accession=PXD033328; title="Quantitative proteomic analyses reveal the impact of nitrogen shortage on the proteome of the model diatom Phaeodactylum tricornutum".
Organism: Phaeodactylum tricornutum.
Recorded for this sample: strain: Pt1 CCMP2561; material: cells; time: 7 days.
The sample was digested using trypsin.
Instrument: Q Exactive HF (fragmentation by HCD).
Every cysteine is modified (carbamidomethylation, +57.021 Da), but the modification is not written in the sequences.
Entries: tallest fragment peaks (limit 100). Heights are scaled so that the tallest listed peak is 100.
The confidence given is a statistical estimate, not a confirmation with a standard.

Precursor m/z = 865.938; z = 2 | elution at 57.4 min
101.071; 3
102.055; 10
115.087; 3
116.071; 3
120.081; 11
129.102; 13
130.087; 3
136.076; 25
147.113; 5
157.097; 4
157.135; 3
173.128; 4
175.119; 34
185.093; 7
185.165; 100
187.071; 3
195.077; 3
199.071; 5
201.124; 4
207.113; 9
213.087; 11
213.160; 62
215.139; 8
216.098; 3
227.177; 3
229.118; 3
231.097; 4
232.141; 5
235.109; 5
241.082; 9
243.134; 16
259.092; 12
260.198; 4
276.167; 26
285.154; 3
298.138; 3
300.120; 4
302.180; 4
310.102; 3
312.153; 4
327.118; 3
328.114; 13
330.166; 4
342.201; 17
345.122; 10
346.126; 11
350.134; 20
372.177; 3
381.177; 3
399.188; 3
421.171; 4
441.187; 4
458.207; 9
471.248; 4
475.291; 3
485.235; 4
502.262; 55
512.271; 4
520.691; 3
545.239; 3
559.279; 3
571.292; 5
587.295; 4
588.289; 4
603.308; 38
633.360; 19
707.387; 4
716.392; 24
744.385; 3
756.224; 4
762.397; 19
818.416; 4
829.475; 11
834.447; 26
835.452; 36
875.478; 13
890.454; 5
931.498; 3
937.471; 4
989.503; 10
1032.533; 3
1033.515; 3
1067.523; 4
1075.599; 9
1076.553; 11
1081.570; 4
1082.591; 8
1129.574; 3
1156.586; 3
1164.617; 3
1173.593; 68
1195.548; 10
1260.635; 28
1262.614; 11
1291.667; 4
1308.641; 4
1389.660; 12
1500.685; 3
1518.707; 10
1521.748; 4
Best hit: VIEESPSCLLTPETR, confident
Calculated mass: 1729.8557 Da
Share of listed intensity explained: 62%
Backbone bonds with an ion: 12 of 14
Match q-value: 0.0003
Organism: Phaeodactylum tricornutum
Neutral mass: 1729.861 Da
Marked peaks: {"y1": 175.12, "y2": 276.17, "y4": 502.26, "y5": 603.31, "y6": 716.39, "y7": 829.48, "y8": 989.50, "y9": 1076.55, "y10": 1173.59, "y10 2+": 587.30, "y11": 1260.64, "y12": 1389.66, "y13": 1518.71, "b2": 213.16, "b3": 342.20, "b4": 471.25, "y4-NH3": 485.24, "y13-H2O": 1500.69, "b12-H2O": 1308.64, "a2": 185.17, "internal SP-CO": 157.10, "internal SP": 185.09, "internal ET-H2O": 213.09, "internal LT": 215.14, "internal LL": 227.18, "internal ET": 231.10, "internal EE-H2O": 241.08, "internal IE": 243.13, "internal EE": 259.09, "internal EES-H2O": 328.11, "internal PSC": 345.12, "internal EES": 346.13, "internal IEE": 372.18, "internal PSCL": 458.21, "internal PSCLL": 571.29, "imm. E": 102.06}